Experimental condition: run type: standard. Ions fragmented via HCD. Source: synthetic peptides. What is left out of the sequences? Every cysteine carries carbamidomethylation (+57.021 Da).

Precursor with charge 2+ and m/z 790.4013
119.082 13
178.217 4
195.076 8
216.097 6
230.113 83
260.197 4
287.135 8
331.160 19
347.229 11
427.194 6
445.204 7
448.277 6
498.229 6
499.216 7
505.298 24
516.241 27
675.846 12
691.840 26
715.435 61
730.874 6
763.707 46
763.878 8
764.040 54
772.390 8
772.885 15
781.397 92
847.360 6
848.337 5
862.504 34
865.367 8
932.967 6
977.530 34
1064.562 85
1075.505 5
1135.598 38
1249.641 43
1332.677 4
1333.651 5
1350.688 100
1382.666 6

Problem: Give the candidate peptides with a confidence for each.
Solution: TQTNASDFPIGTSLK - 99%

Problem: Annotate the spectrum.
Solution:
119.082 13 n/a
178.217 4 n/a
195.076 8 n/a
216.097 6 int(TN)
230.113 83 b2
260.197 4 y2
287.135 8 int(TNA)
331.160 19 b3
347.229 11 y3
427.194 6 b4-H2O
445.204 7 b4
448.277 6 y4
498.229 6 b5-H2O
499.216 7 b5-NH3
505.298 24 y5
516.241 27 b5
675.846 12 y13 2+
691.840 26 n/a
715.435 61 y7
730.874 6 y14-H2O 2+
763.707 46 n/a
763.878 8 n/a
764.040 54 n/a
772.390 8 n/a
772.885 15 n/a
781.397 92 parent-H2O 2+
847.360 6 b8-H2O
848.337 5 b8-NH3
862.504 34 y8
865.367 8 b8
932.967 6 n/a
977.530 34 y9
1064.562 85 y10
1075.505 5 b10
1135.598 38 y11
1249.641 43 y12
1332.677 4 y13-H2O
1333.651 5 y13-NH3
1350.688 100 y13
1382.666 6 n/a

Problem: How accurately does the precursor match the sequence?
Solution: Calc. m/z 790.4018, error -0.6 ppm.

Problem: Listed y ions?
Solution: y2, y3, y4, y5, y7, y8, y9, y10, y11, y12 and y13.

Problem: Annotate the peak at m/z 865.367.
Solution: The m/z 865.367 peak is b8, meaning the first 8 residues (TQTNASDF), charge 1+.